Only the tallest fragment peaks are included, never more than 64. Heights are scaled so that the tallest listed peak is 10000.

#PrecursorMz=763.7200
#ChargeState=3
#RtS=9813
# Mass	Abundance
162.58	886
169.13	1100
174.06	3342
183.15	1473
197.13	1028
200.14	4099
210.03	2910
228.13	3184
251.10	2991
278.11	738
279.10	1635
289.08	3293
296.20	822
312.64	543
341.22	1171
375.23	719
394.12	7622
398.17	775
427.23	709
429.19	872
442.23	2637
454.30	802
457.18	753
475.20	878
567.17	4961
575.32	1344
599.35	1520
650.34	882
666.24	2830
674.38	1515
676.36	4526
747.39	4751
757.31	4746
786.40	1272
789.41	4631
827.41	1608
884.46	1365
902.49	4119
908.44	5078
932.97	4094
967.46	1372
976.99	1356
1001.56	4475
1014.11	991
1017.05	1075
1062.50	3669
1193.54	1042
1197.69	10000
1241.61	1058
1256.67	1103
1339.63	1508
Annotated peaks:
674.38 → y7
789.41 → y8
902.49 → y9
1001.56 → y10
1197.69 → y12
599.35 → y12 2+
174.06 → b1
289.08 → b2
567.17 → b4
666.24 → b5
747.39 → y15-NH3 2+
296.20 → PVV internal
394.12 → DYD internal
427.23 → IANQ internal
442.23 → VIDN internal
Plausible peptides:
1. [+42.0106]-MDYDVIANQPVVIDNGSGVIK (0.90)
PTMs: acetylation on the N-terminus | Theoretical neutral mass: 2288.1358 Da | Error: +1.0 ppm | Bond coverage: 9 of 20 | Organism: Caenorhabditis elegans | Order not shown by the fragments: Y3-D4, I6-Q9, P10-V11, N15-K21

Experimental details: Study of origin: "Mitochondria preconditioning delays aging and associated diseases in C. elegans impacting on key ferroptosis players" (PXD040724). In terms of species, the sample is from Caenorhabditis elegans. The study asks whether mild iron depletion, through frataxin silencing or the iron chelator bipyridine, protects C. elegans against hypoxia-, age- and proteotoxicity-induced neuromuscular decline, possibly by counteracting ferroptosis. Proteomics of worm lysates was used to examine the mechanism. Sample conditions: material: whole worms; extract: tryptic digest of worm lysate. Digested with trypsin. MS instrument: Q Exactive.